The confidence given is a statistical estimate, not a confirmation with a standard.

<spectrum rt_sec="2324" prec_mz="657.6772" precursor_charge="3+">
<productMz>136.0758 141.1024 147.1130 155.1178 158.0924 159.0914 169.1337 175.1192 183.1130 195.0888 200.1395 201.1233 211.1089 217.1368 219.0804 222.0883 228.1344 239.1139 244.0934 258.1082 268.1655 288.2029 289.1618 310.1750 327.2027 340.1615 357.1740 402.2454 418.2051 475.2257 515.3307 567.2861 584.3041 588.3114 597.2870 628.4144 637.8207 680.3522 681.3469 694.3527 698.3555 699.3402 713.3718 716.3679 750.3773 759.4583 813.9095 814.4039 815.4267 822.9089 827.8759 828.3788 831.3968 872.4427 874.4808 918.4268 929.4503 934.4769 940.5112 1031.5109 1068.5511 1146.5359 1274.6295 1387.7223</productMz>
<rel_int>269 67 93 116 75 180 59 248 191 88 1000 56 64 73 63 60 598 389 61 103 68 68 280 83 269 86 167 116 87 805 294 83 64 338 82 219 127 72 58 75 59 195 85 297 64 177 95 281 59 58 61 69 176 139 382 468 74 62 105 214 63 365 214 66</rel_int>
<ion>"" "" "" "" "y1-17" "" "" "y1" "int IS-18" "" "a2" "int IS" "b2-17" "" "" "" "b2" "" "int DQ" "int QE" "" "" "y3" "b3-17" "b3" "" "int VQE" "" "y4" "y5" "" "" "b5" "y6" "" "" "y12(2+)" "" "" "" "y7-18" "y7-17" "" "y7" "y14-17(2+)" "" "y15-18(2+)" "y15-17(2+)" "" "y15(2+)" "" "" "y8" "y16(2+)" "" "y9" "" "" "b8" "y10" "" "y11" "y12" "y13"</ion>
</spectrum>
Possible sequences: {"NLVQEIKDISDQLGEGGR": 0.99}
Calculated mass: 1970.0069 Da; Explained intensity: 67%; Bonds covered: 14 of 17; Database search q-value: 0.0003; Protein match: Myosin-3 (M513_03222, A0A085MX24); Species: Trichuris suis; Measured neutral mass: 1970.010 Da; Order taken from the database: N1-L2, Q4-E5

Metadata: Sample source (organism): Trichuris suis. The study characterises N-glycans of the porcine whipworm Trichuris suis and tests their recognition by lectins, C-reactive protein and infected pig sera using a natural glycan microarray. The deposited LC-MS/MS run is a proteomic identification of a selected SDS-PAGE gel band from worm material. Proteins were subjected to digestion with trypsin. The mass spectrometer used for acquisition was Q Exactive.